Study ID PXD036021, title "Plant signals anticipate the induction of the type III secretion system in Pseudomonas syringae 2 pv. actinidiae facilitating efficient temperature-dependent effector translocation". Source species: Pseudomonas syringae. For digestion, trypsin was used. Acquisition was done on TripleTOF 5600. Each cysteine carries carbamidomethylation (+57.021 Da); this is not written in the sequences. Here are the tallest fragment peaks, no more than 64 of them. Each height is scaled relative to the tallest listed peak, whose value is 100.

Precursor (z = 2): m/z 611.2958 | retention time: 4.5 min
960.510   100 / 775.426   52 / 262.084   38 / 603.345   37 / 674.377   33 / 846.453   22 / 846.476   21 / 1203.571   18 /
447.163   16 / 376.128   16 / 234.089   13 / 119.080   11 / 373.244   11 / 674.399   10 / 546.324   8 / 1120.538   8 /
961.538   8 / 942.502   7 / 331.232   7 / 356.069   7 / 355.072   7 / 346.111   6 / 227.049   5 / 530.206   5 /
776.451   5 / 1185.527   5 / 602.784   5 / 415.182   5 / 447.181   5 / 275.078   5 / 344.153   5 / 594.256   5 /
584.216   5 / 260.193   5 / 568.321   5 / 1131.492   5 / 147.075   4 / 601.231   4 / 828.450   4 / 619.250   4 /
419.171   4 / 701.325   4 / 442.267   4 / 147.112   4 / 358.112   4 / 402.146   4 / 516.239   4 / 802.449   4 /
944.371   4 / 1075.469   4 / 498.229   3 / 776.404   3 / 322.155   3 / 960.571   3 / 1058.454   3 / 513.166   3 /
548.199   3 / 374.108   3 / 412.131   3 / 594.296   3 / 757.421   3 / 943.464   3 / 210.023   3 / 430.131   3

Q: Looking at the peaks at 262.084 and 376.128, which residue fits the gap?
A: The gap amounts to 114.044; the matching residue is asparagine (N) at residue mass 114.043.

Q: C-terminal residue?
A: K, lysine.

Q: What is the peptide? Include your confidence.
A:
1. TCNATAGSQALK (prob. 99%)

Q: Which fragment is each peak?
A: 147.112: y1, 260.193: y2, 331.232: y3, 546.324: y5, 603.345: y6, 674.377: y7, 775.426: y8, 846.476: y9, 960.510: y10, 1120.538: y11, 262.084: b2, 376.128: b3, 447.163: b4, 619.250: b6, 1075.469: b11, 442.267: y4-NH3, 757.421: y8-H2O, 828.450: y9-H2O, 942.502: y10-H2O, 358.112: b3-H2O, 430.131: b4-NH3, 530.206: b5-H2O, 601.231: b6-H2O, 944.371: b10-H2O, 1058.454: b11-NH3, 234.089: a2, 419.171: a4, 602.784: parent-NH3^2, 275.078: internal CN, 344.153: internal AGSQ

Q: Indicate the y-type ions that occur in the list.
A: y1, y2, y3, y5, y6, y7, y8, y9, y10 and y11.

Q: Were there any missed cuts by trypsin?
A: None were missed.

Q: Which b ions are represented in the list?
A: b2, b3, b4, b6 and b11.

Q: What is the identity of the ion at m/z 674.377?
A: The ion y7 gives the peak at m/z 674.377; it corresponds to the last 7 residues (AGSQALK), charge 1+.